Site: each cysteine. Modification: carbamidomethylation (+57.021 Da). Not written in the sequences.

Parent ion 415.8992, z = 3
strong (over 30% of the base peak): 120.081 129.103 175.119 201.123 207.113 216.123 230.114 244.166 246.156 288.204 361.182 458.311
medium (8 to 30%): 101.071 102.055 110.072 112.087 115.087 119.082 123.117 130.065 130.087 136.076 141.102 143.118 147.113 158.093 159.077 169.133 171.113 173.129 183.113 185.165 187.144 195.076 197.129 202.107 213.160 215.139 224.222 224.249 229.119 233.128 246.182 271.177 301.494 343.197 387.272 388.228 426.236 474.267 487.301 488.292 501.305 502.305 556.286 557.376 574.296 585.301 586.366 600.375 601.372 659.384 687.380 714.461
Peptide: TQLTLSQIDAR
Probability: 99%
Modifications: none
Molecular formula: C52H92N16O19
Precursor mass error: +2.6 ppm
Matched intensity: 26%
Backbone bonds with an ion: 6 of 10
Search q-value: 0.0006
Protein: Mannose-1-phosphate guanyltransferase (OGH68_05600, A0ABY6IHB4)
Protein positions: 470-480
Residues the ladder does not order: T1-Q2, T4-Q7
Peak labels: 175.119 (y1 +R); 246.156 (y2 +A); 361.182 (y3 +D); 474.267 (y4 +I); 230.114 (b2 +TQ); 343.197 (b3 +L); 158.093 (y1-17); 585.301 (y5-17); 426.236 (b4-18); 101.071 (Imm-Q); 112.087 (Imm-R-17)

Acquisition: Sampled organism(s): Streptomyces peucetius subsp. caesius. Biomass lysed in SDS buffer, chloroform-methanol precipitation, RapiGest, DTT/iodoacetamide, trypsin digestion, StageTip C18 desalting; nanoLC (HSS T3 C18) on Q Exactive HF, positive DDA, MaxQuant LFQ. Peptides were produced with trypsin as the protease. Note that the data were acquired on Q Exactive HF with HCD fragmentation.